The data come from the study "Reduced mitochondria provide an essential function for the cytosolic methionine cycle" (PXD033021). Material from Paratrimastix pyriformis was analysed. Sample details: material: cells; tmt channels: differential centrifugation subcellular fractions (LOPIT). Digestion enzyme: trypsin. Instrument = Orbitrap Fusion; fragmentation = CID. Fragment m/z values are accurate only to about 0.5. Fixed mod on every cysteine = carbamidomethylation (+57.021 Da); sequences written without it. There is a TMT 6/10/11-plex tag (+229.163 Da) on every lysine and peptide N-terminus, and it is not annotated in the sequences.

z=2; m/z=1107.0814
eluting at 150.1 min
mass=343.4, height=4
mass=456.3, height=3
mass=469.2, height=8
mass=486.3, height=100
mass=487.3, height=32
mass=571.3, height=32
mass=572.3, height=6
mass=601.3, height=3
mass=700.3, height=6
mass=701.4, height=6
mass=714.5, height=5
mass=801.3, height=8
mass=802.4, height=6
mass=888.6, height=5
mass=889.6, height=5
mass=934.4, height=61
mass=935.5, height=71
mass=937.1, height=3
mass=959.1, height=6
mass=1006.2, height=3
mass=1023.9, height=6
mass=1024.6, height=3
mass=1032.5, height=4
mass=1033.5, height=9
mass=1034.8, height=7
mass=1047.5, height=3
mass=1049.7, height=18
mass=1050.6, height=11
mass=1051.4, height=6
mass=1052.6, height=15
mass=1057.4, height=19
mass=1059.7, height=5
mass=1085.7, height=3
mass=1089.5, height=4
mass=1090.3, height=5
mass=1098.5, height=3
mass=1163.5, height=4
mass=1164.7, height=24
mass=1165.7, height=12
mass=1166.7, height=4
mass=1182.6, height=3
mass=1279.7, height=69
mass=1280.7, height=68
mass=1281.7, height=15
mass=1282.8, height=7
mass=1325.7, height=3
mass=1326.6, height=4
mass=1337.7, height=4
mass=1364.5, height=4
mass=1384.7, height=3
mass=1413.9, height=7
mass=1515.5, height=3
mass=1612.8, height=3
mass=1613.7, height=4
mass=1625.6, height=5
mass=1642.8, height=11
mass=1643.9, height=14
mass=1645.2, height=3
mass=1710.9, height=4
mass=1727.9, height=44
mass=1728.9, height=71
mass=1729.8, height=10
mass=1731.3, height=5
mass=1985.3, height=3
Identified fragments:
| m/z | ion |
|---|---|
| 486.3 | y4 |
| 1279.7 | b9 |
| 1280.7 | b9 isotope |
| 934.4 | y8 |
| 1727.9 | b13 |
| 487.3 | y4 isotope |
| 571.3 | b3 |
| 1164.7 | b8 |
| 1049.7 | y9 |
| 1643.9 | y14 isotope |
| 1165.7 | b8 isotope |
| 1642.8 | y14 |
| 1050.6 | y9 isotope |
| 1033.5 | b7-H2O |
| 801.3 | b5 |
| 469.2 | y4-NH3 |
| 572.3 | b3 isotope |
| 700.3 | b4 |
| 888.6 | b6 |
| 1625.6 | y14-NH3 |
| 714.5 | y6 |
| 343.4 | b1 |
| 1032.5 | y9-NH3 |
| 1613.7 | b12 isotope |
| 1710.9 | b13-NH3 |
| 1612.8 | b12 |
| 456.3 | b2 |
| 601.3 | y5 |
| 1325.7 | y11 |
Putative peptide: LLDETSYLN(+0.98)GYIDPLTR
Match probability: 99%
Formula: C97[13C]4H158N21[15N]O33
Bond coverage: 11 of 16
Source protein: Uncharacterized protein (PAPYR_9879, A0ABQ8UB17)
Observed mass: 2212.148 Da
Order not fixed by the main ion series: Y7-L8, G10-Y11, P14-R17